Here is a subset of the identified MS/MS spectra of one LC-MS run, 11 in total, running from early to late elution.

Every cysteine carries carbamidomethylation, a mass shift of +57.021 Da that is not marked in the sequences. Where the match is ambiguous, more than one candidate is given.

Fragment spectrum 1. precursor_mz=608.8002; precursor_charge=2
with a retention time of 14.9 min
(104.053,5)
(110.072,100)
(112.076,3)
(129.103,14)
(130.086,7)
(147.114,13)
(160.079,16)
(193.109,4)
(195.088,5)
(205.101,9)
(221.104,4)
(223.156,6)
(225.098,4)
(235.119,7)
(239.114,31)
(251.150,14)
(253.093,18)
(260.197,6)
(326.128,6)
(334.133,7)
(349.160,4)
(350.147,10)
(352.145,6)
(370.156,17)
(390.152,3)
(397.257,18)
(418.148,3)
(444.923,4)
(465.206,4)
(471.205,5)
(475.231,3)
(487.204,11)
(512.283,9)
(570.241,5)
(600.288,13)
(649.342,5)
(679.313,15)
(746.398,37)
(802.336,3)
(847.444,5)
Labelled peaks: y1 (147.114), y2 (260.197), y3 (397.257), y4 (512.283), y5 (649.342), y6 (746.398), y7 (847.444), b3 (370.156), b4 (471.205), y1-H2O (129.103), y1-NH3 (130.086), b3-H2O (352.145), b7-H2O (802.336), a2 (205.101), prec-NH3 2+ (600.288), int. TH-H2O (221.104), int. HL-CO (223.156), int. HD-CO (225.098), int. PH (235.119), int. TH (239.114), int. HL (251.150), int. HD (253.093), int. PHD (350.147), int. HDH (390.152), int. PHDH (487.204), immonium M (104.053), immonium H (110.072)
Ranked matches:
1. MTHTPHDHLK, secure
Formula: C52H81N17O15S; Precursor mass error: +3.3 ppm; From protein: Ornithine carbamoyltransferase (HMPREF9195_01151, A0AA87TEX5); Order not fixed by the main ion series: M1-H3

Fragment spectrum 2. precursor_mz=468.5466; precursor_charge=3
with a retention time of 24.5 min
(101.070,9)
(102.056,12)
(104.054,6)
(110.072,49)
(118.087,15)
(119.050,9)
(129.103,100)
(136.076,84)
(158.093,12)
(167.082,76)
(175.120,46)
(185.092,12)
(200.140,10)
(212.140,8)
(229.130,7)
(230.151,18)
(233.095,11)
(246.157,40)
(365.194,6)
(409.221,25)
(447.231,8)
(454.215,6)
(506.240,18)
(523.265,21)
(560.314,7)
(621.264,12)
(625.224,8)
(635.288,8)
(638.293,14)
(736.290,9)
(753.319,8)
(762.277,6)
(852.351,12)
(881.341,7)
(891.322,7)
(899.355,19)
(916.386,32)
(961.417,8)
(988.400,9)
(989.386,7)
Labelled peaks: y1 (118.087), b3 (365.194), b8 (852.351), a2 (200.140), immonium E (102.056), immonium H (110.072)
Ranked matches:
1. NIHAEGDDHEPAV, probable
Formula: C58H86N18O23; Precursor mass error: +4.7 ppm; From protein: CpXC domain-containing protein (HMPREF9195_01897, A0AA87NP76); Order not fixed by the main ion series: N1-H3, A4-D8, H9-A12
Probable co-eluting peptide: EMTKYDDNYAR, charge 3, m/z 469.21; its peaks: y1 (175.120), y2 (246.157), y3 (409.221), y4 (523.265), y5 (638.293), y6 (753.319), y7 (916.386)

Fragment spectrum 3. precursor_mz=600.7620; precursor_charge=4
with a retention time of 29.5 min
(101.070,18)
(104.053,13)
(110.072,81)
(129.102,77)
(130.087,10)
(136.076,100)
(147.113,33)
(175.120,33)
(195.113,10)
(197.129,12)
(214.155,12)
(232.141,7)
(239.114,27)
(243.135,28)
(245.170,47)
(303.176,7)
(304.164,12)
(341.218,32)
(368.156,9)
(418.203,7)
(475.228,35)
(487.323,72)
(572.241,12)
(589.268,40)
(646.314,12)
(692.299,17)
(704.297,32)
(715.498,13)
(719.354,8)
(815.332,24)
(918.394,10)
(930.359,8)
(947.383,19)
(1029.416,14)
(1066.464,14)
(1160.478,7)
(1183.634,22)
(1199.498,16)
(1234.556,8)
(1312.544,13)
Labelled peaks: y1 (175.120), y2 (304.164), y3 (418.203), y4 (475.228), y5 (589.268), y6 (704.297), y8 (947.383), b2 (239.114), b3 (368.156), b8 (918.394), y5-NH3 (572.241), y7-NH3 (815.332), y8-NH3 (930.359), b10-NH3 (1160.478), immonium Q (101.070), immonium M (104.053), immonium H (110.072), immonium Y (136.076)
Ranked matches:
1. HTEYSGKDMQYIDQDNGNER, secure
Formula: C98H146N30O39S; Precursor mass error: +4.4 ppm; From protein: Glycine--tRNA ligase (glyQS, A0AA87NR43); Order not fixed by the main ion series: H1-T2, Y4-D8, M9-I12, D13-Q14

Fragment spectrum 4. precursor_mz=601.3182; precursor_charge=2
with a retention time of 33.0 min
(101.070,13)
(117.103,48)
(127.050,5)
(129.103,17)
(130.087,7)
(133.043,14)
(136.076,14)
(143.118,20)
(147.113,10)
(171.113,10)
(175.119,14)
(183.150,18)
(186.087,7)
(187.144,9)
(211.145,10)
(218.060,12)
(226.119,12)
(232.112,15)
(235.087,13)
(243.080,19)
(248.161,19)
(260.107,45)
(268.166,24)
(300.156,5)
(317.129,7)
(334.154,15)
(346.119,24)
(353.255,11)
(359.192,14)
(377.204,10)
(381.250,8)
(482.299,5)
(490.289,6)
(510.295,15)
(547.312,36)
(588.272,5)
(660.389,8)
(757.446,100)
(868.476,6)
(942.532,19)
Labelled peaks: y1 (147.113), y2 (248.161), y3 (377.204), y4 (490.289), y5 (547.312), y6 (660.389), y7 (757.446), y9 (942.532), b2 (260.107), b3 (317.129), y1-H2O (129.103), y1-NH3 (130.087), y3-H2O (359.192), y8-NH3 (868.476), a2 (232.112), int. IG-CO (143.118), int. IG (171.113), int. PI-CO (183.150), int. GQ (186.087), int. PI (211.145), int. CG (218.060), int. QP (226.119), int. PIG (268.166), int. GLE (300.156), int. CGQ (346.119), int. PIGL (381.250), int. PIGLE (510.295), immonium Q (101.070), immonium C(cam) (133.043)
Ranked matches:
1. VCGQPIGLETK, secure
Formula: C51H88N14O17S; Precursor mass error: +3.8 ppm; From protein: ABC transporter domain-containing protein (HMPREF9195_02173, A0AA87TDZ1); Order not fixed by the main ion series: V1-C2

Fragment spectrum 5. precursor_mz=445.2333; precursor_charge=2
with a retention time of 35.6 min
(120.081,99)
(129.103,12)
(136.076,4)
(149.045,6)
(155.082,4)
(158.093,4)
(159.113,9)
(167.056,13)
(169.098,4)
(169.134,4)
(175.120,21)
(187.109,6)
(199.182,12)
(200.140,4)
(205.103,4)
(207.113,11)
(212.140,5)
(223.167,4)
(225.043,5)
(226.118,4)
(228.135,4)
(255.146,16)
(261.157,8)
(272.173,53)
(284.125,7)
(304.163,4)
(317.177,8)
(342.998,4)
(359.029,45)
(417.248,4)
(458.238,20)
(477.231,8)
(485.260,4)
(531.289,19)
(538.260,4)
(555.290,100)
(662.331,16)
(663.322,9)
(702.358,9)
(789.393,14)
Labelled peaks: y1 (175.120), y2 (304.163), y3 (417.248), y4 (531.289), y5 (662.331), b3 (228.135), y1-NH3 (158.093), a3 (200.140)
Ranked matches:
1. GGLMNIER, probable
Formula: C36H64N12O12S; Precursor mass error: +3.7 ppm; Order not fixed by the main ion series: G1-L3

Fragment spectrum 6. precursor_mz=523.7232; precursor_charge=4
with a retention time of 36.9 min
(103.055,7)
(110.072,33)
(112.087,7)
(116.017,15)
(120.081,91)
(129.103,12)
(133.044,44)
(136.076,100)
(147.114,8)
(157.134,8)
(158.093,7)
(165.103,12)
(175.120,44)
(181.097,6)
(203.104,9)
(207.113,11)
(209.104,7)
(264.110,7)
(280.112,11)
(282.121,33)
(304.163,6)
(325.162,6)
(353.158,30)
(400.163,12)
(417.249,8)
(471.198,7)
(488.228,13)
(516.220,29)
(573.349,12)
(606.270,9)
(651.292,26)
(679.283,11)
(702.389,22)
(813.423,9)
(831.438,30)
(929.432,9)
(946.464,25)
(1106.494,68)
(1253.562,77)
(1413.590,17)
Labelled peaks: y1 (175.120), y2 (304.163), y3 (417.249), y4 (573.349), y5 (702.389), y6 (831.438), y7 (946.464), y8 (1106.494), y9 (1253.562), y10 (1413.590), b3 (282.121), b4 (353.158), b5 (516.220), b6 (679.283), y1-NH3 (158.093), y6-H2O (813.423), y7-NH3 (929.432), b3-H2O (264.110), a4 (325.162), a5 (488.228), a6 (651.292), int. HA (209.104), immonium H (110.072), immonium R-NH3 (112.087), immonium F (120.081), immonium C(cam) (133.044), immonium Y (136.076)
Ranked matches:
1. SGHAYYCFCDEERLER, secure
Formula: C88H126N26O30S2; Precursor mass error: +3.0 ppm; From protein: Glutamate--tRNA ligase (gltX, A0AA87NMK8); Order not fixed by the main ion series: S1-H3

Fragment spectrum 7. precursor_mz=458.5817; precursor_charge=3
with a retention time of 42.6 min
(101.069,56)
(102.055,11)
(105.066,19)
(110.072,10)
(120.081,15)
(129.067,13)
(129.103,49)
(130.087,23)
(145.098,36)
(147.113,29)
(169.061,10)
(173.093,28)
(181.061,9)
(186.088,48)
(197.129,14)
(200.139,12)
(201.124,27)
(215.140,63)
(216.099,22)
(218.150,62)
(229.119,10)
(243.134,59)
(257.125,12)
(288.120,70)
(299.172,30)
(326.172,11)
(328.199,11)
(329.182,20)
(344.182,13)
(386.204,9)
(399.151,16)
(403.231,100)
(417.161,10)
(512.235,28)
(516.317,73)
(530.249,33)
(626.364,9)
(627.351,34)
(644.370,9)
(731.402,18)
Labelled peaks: y1 (147.113), y2 (218.150), y4 (403.231), y5 (516.317), y6 (644.370), y7 (731.402), b2 (243.134), b3 (344.182), b5 (530.249), y1-H2O (129.103), y1-NH3 (130.087), y2-H2O (200.139), y2-NH3 (201.124), y3-H2O (328.199), y3-NH3 (329.182), y4-NH3 (386.204), y6-NH3 (627.351), b3-H2O (326.172), b5-H2O (512.235), a2 (215.140), int. TA-CO (145.098), int. TA (173.093), int. GQ (186.088), int. SQ (216.099), int. DI (229.119), int. GQA (257.125), int. TAD (288.120), int. QLG (299.172), int. ETAD (417.161), immonium E (102.055)
Ranked matches:
1. LETADISQLGQAK, secure
Formula: C58H100N16O22; Precursor mass error: +2.5 ppm; From protein: Chaperonin GroEL (groEL, A0AA87TFM2); Order not fixed by the main ion series: L1-E2, A4-D5, G10-Q11

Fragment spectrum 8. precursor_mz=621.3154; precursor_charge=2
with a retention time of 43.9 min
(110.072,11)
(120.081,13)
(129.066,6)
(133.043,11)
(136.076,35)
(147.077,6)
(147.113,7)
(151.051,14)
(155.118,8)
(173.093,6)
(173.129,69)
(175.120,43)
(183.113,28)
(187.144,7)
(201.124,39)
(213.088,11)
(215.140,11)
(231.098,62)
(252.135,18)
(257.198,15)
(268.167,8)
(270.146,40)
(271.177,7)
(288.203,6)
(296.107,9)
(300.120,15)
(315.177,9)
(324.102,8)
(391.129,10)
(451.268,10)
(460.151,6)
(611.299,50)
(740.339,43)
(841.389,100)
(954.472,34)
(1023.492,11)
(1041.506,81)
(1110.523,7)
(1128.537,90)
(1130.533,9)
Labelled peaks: y1 (175.120), y2 (288.203), y3 (451.268), y4 (611.299), y5 (740.339), y6 (841.389), y7 (954.472), y8 (1041.506), y9 (1128.537), b2 (201.124), y2-NH3 (271.177), y8-H2O (1023.492), y9-H2O (1110.523), b2-H2O (183.113), b3-H2O (270.146), a2 (173.129), int. LT-CO (187.144), int. TE-H2O (213.088), int. LT (215.140), int. TE (231.098), int. CY-CO (296.107), int. CY (324.102), int. TEC (391.129), immonium C(cam) (133.043), immonium Y (136.076)
Ranked matches:
1. ISSLTECYLR, secure
Formula: C53H88N14O18S; Precursor mass error: +3.3 ppm; From protein: DUF4954 domain-containing protein (HMPREF9195_01962, A0AA87NRZ0); Order not fixed by the main ion series: none

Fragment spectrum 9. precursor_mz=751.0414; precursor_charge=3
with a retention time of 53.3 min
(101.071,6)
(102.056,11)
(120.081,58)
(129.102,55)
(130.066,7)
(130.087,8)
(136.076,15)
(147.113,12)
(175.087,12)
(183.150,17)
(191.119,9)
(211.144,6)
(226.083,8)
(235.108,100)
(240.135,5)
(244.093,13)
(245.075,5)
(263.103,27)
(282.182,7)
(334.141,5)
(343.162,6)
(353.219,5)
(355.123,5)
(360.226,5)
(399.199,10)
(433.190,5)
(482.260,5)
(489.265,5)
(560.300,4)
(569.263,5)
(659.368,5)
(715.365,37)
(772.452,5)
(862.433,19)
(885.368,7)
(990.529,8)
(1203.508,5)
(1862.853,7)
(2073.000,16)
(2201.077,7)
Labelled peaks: y1 (147.113), y5 (560.300), y6 (659.368), y7 (772.452), b11 (1203.508), y1-H2O (129.102), y1-NH3 (130.087), a2 (191.119), immonium Q (101.071), immonium E (102.056), immonium F (120.081), immonium Y (136.076)
Ranked matches:
1. AFYAPHQESGDYIIVINADK, probable
Formula: C103H151N25O32; Precursor mass error: +3.0 ppm; From protein: Large ribosomal subunit protein uL13 (rplM, A0AA87NS73); Order not fixed by the main ion series: A1-D11, Y12-I13, I16-D19

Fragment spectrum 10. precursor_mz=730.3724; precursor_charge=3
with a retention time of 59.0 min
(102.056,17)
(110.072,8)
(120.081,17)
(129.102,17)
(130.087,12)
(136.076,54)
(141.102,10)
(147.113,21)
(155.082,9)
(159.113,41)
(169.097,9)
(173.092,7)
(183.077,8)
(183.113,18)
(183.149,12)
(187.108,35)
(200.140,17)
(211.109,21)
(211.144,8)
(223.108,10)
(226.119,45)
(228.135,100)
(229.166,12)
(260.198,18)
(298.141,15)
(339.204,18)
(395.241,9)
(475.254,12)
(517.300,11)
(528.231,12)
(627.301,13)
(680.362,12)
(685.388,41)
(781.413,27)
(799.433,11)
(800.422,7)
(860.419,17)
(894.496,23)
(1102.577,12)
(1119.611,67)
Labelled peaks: y1 (147.113), y4 (475.254), y6 (685.388), y7 (799.433), b2 (187.108), y1-H2O (129.102), y1-NH3 (130.087), y2-H2O (200.140), b2-H2O (169.097), a2 (159.113), int. PAE (298.141), int. VAPA (339.204), int. PAETE (528.231), int. PAETEV (627.301), immonium E (102.056), immonium Y (136.076)
Ranked matches:
1. SVAPAETEVYETLNPIEQAK, probable
Formula: C96H153N23O35; Precursor mass error: +2.5 ppm; From protein: Glycine reductase complex component B alpha and beta (HMPREF9195_00487, A0AA87TFS1); Order not fixed by the main ion series: S1-V2, A3-L13, P15-I16, E17-A19
Probable co-eluting peptide: LNLPQITYAADIK, charge 2, m/z 730.41; its peaks: b2 (228.135), y2 (260.198), y5 (517.300), y6 (680.362), y7 (781.413), y8 (894.496), y10 (1119.611)

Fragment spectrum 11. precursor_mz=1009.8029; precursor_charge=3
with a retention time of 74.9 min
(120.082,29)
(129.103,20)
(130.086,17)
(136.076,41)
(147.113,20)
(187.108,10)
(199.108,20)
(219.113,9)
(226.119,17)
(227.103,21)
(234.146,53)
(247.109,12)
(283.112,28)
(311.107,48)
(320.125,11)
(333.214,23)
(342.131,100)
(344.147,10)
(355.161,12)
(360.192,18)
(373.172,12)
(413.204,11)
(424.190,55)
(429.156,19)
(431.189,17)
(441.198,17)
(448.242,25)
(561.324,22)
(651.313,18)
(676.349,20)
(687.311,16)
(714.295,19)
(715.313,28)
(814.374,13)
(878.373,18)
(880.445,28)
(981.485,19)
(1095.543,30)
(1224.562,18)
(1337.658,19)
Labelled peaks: y1 (147.113), y2 (234.146), y3 (333.214), y4 (448.242), y5 (561.324), y6 (676.349), y8 (880.445), y9 (981.485), y10 (1095.543), y11 (1224.562), y12 (1337.658), b2 (311.107), b3 (424.190), b6 (715.313), b7 (878.373), y1-H2O (129.103), y1-NH3 (130.086), b2-CH4SO (247.109), b3-CH4SO (360.192), b6-CH4SO (651.313), b7-CH4SO (814.374), a2 (283.112), int. VS (187.108), int. PT (199.108), int. PE (227.103), int. GFD (320.125), int. PED (342.131), int. EDV (344.147), int. PTSS (373.172), int. PEDV (441.198), immonium F (120.082), immonium Y (136.076)
Ranked matches:
1. M[+15.9949]YLAGYYPTSSPEDVLENTGFDLDVSK, secure
Formula: C135H199N29O48S; Precursor mass error: +4.1 ppm; From protein: Glutaconate CoA-transferase subunit B (HMPREF9195_01432, A0AA87TER8); Order not fixed by the main ion series: M1-Y2, A4-Y6, P8-V15, G20-F21

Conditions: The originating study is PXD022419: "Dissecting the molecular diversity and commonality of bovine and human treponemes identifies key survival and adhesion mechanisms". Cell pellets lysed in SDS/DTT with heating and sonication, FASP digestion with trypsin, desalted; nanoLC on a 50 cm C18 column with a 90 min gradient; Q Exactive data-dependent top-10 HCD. Experimental condition: material: cell pellet. The enzyme used for digestion was trypsin. Spectrometer: Q Exactive.